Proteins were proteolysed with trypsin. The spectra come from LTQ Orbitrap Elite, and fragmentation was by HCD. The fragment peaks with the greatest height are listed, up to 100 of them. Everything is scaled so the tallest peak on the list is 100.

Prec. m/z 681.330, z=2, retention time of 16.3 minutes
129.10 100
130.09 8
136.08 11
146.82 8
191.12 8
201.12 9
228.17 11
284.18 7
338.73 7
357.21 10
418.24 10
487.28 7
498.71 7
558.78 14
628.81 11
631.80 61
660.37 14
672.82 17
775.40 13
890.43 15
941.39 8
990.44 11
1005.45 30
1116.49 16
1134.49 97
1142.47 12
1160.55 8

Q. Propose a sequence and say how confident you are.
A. VKEDDDLEAATR 99%

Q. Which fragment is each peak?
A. b2 (228.17), b3 (357.21), y4 (418.24), y11^2 (631.80), y6 (660.37), precursor-NH3^2 (672.82), y7 (775.40), y8 (890.43), y9 (1005.45), y10-H2O (1116.49), y10 (1134.49)